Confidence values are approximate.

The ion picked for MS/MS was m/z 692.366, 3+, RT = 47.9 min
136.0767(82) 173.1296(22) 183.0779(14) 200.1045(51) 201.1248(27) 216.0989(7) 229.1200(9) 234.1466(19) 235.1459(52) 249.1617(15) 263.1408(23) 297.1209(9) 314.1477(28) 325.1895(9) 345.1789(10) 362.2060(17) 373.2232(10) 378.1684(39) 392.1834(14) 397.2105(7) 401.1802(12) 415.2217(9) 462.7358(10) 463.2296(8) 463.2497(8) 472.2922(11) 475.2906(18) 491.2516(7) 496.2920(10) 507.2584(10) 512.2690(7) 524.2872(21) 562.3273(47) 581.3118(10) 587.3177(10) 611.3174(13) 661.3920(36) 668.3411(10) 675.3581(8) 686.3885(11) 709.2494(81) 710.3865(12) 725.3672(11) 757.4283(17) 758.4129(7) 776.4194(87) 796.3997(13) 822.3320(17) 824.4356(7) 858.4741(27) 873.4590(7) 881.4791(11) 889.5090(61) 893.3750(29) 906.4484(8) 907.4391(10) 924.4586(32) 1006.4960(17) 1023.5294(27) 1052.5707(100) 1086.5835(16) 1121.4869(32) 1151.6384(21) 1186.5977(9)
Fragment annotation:
y2 +SK	234.1466
y3 +Q	362.2060
y4 +L	475.2906
y5 +S	562.3273
y6 +V	661.3920
y7 +N[Deamidated]	776.4194
y8 +L	889.5090
y9 +Y	1052.5707
y10 +V	1151.6384
y16^2	881.4791
b2 +AQ	200.1045
b3 +N	314.1477
b5 +PL	524.2872
b6 +G	581.3118
b7 +S	668.3411
b8 +Q	796.3997
b9 +Q	924.4586
b10 +V	1023.5294
b11 +Y	1186.5977
y3-NH3	345.1789
y7-H2O	758.4129
y15-NH3^2	824.4356
b2-NH3	183.0779
b3-NH3	297.1209
b5-NH3	507.2584
b9-H2O	906.4484
b9-NH3	907.4391
b10-NH3	1006.4960
a5	496.2920
internal-SL-CO	173.1296
internal-SL	201.1248
internal-SQ	216.0989
internal-LN[Deamidated]	229.1200
internal-VY-CO	235.1459
internal-VY	263.1408
internal-NPL	325.1895
internal-YLN[Deamidated]	392.1834
internal-GSQQ	401.1802
internal-LN[Deamidated]VS	415.2217
internal-VYLN[Deamidated]	491.2516
internal-PLGSQQ	611.3174
Y immonium	136.0767
Proposed peptide: AQNPLGSQQVYLN[Deamidated]VSLQSK
Match probability: 99%
Species: Homo sapiens
Measured neutral mass: 2074.076 Da

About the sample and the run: Derived from Homo sapiens. The digest was prepared with trypsin. Peptides were fragmented with HCD.